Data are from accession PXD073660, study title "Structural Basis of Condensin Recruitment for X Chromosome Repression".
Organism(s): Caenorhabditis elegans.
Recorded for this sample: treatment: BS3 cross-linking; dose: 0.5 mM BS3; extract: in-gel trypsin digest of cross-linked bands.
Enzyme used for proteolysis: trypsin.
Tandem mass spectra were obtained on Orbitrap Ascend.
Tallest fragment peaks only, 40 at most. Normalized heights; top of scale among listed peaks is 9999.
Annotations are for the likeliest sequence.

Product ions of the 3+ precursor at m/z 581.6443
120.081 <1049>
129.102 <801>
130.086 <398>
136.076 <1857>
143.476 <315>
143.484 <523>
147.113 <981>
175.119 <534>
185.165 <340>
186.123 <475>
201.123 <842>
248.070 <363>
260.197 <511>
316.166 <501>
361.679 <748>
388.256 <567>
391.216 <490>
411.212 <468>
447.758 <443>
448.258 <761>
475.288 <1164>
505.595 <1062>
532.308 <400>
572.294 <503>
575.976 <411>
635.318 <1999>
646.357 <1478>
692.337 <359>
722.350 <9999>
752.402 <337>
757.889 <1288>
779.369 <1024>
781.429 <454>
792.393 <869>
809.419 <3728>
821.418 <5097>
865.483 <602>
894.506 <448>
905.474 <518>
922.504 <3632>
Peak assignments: y7 722.350, y8 821.418, b6 809.419, b7 922.504, y6 635.318, imm. Y 136.076, b5 646.357, y5 475.288, imm. F 120.081, y1 147.113, b6-NH3 792.393, y1-H2O 129.102, y7++ 361.679, y4 388.256, b7-NH3 905.474, y2 260.197, b2-NH3 316.166, y8++ 411.212, a6 781.429, a7 894.506, y1-NH3 130.086, int. SC[+57.0215] 248.070
Best match: FK[+57.0215]VVDYLVSC[+57.0215]SGALK [low] or [+57.0215]-FKVVDYLVSC[+57.0215]SGALK [very low]
The site of the modification is ambiguous.